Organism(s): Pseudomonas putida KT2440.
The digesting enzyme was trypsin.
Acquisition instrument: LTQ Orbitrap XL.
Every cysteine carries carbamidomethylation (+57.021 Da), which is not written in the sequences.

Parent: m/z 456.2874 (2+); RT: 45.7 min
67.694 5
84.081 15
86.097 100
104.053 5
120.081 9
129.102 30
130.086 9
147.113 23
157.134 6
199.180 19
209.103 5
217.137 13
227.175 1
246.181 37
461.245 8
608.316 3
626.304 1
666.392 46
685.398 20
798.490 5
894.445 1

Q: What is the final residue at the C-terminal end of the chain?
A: Lysine, i.e. K.

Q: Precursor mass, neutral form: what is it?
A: 910.560 Da, the result of (m/z minus 1.00728) times 2.

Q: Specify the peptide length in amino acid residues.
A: The peptide has 8 residues.

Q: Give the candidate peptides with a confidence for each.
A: IIARPDVK
Confidence: 0.99

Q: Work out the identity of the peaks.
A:
m/z 84.081: imm K-NH3
m/z 86.097: imm L/I
m/z 129.102: y1-H2O+
m/z 130.086: y1-NH3+
m/z 147.113: y1+
m/z 199.180: a2+
m/z 227.175: b2+
m/z 246.181: y2+
m/z 666.392: b6+
m/z 685.398: y6+

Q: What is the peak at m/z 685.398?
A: The signal at m/z 685.398 corresponds to y6+, namely the last 6 residues (ARPDVK), charge 1+.

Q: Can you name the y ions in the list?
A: y1, y2 and y6.

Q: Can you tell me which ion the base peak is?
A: For m/z 86.097, the assignment is imm L/I: the immonium ion of leucine or isoleucine.